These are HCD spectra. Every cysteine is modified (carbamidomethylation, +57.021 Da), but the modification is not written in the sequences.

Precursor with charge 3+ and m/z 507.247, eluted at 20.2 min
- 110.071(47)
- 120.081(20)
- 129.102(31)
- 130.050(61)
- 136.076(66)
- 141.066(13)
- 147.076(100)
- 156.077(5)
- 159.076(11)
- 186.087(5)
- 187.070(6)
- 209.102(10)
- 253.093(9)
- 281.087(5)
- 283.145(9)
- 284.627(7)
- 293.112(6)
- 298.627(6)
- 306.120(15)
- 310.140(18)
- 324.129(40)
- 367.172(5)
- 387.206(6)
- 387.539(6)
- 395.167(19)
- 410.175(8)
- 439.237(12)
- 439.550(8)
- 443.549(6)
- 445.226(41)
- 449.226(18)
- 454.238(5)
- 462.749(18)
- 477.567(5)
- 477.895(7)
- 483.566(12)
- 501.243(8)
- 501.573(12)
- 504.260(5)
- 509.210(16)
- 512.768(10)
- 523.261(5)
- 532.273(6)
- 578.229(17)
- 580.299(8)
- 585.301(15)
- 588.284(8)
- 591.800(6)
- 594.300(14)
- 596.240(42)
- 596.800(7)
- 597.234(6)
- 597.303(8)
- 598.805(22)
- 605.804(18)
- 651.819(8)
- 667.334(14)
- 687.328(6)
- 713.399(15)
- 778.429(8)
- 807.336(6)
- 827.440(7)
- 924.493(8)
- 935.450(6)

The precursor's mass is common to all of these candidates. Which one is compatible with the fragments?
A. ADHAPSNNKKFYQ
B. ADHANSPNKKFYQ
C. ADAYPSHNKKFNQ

Answer B: ADHANSPNKKFYQ. Tally of matched b and y ions: 15 for A, 19 for B and 5 for C.

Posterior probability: 0.99
Peak assignments: 110.07 (Imm-H), 120.08 (Imm-F), 130.05 (y1-NH3), 136.08 (Imm-Y), 147.08 (y1), 159.08 (a2), 186.09 (int AN), 187.07 (b2), 209.10 (int HA), 253.09 (int DH), 293.11 (y2-NH3), 298.63 (b6^2+), 306.12 (b3-H2O), 310.14 (y2), 324.13 (b3), 367.17 (a4), 395.17 (b4), 410.18 (int HANS), 439.24 (int KFY), 445.23 (y11^3+), 454.24 (y7-NH3^2+), 462.75 (y7^2+), 483.57 (y12^3+), 501.24 (precursor-H2O^3+), 501.57 (precursor-NH3^3+), 509.21 (b5), 523.26 (b10-H2O^2+), 532.27 (b10^2+), 578.23 (b6-H2O), 585.30 (y4), 596.24 (b6), 596.80 (b11-H2O^2+), 597.30 (b11-H2O^2+ isotope), 598.81 (y10^2+), 605.80 (b11^2+), 667.33 (y11^2+), 687.33 (b12^2+), 713.40 (y5), 778.43 (int PNKKFY), 807.34 (b8), 827.44 (y6), 924.49 (y7)